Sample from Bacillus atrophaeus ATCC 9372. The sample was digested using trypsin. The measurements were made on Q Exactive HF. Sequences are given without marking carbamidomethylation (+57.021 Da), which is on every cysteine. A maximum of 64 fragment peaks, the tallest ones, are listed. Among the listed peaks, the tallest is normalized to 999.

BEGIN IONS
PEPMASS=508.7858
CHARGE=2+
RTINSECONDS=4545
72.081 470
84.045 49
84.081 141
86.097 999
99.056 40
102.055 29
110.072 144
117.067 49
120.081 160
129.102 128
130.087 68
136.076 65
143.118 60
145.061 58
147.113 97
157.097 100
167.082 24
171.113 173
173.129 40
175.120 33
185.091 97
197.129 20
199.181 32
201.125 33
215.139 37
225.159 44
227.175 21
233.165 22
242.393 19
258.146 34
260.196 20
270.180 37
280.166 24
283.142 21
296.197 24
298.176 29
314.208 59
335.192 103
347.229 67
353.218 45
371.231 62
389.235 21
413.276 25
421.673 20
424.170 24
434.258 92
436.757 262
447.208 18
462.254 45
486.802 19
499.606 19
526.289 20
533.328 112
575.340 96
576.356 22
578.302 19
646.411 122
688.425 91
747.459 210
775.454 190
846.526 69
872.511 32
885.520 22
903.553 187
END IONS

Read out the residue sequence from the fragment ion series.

Precursor record: m/z 508.7858 | charge 2+ | neutral mass 1015.557 Da.

In the y series, reading runs from the C-terminus and begins at water plus a proton (19.018):
y1 147.113: +128.095 = K
y2 260.196: +113.083 = L/I
y3 347.229: +87.033 = S
y4 462.254: +115.025 = D
y5 575.340: +113.086 = L/I
y6 688.425: +113.085 = L/I
y7 775.454: +87.029 = S
y8 872.511: +97.057 = P
From the final y ion to the full peptide (MH+): 144.05 = tentatively G + S, order unknown

What the steps support is {144.05}PSLLDSLK; they leave the rest open. L stands for leucine or isoleucine, which have the same mass.

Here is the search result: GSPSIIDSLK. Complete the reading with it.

GS weighs 144.053, for the gap of 144.05.
The peptide's calculated mass is 1015.555 Da.

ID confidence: 0.99
Fragment annotation:
- y1, 147.113
- y2, 260.196
- y3, 347.229
- y4, 462.254
- y5, 575.340
- y6, 688.425
- y7, 775.454
- y8, 872.511
- y8(2+), 436.757
- b2, 145.061
- y1-18, 129.102
- y1-17, 130.087
- a2, 117.067
- internal-PSI-18, 280.166
- internal-SII-18, 296.197
- internal-PSI, 298.176
- internal-SII, 314.208
- internal-PSIID, 526.289
- K-17 immonium, 84.081
- L/I immonium, 86.097
Another precursor seems to contribute: IGVTLVVSTK, 2+, precursor 508.82. Ions: b2 171.113, b3 270.180, y3 335.192, b4 371.231, y4 434.258, y5 533.328, y6 646.411, y7 747.459, y8 846.526, y9 903.553